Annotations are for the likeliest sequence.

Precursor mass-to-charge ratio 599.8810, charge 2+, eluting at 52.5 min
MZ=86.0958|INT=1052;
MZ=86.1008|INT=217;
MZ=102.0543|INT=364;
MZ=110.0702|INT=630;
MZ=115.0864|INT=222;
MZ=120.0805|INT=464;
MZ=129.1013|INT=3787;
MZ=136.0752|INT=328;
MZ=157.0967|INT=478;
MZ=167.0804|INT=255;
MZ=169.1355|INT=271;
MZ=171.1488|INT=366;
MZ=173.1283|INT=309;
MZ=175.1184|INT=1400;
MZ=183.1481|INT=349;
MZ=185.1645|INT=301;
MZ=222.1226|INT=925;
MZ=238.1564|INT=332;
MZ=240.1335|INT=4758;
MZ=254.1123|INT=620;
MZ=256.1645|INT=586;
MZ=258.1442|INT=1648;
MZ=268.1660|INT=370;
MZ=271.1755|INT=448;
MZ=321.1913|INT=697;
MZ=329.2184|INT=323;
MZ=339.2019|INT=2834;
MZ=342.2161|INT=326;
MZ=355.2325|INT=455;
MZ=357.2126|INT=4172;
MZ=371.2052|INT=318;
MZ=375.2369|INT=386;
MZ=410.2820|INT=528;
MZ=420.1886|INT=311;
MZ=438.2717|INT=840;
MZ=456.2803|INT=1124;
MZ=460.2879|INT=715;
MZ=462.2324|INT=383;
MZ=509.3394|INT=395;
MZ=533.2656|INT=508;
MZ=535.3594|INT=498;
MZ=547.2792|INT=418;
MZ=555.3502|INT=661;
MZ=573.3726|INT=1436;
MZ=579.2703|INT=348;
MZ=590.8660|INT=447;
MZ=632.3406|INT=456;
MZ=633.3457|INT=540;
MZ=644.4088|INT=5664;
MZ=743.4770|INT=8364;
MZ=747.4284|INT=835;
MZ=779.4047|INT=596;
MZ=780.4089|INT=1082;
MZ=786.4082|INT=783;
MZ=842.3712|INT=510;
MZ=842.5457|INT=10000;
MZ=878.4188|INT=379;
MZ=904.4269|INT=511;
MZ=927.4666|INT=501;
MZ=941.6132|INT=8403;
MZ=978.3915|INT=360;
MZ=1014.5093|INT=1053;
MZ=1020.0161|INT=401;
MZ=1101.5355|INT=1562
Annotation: y1 (175.12), y4 (460.29), y5 (573.37), y6 (644.41), y7 (743.48), y8 (842.55), y9 (941.61), y10++ (535.36), b2 (258.14), b3 (357.21), b4 (456.28), b5 (555.35), y2-NH3 (271.18), y3-NH3 (342.22), b2-H2O (240.13), b3-H2O (339.20), b4-H2O (438.27), a1 (102.05), a3 (329.22), immonium L/I (86.10)
Match: EKVVVALTAIR
Probability correct: 99%
Lower-ranked matches: -
Elemental formula: C54H99N15O15 | Mass error: +2.5 ppm | Explained intensity: 68% | Bond coverage: 8 of 10 | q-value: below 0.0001 | Precursor neutral mass: 1197.747 Da | Order taken from the database: T8-I10

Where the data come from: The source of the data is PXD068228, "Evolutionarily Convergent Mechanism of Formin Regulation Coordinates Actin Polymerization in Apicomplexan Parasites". The sample comes from Toxoplasma gondii ME49. Sample details: strain: ME49; extract: in-gel tryptic digest. Protease used: trypsin. The spectra were recorded on Orbitrap Eclipse.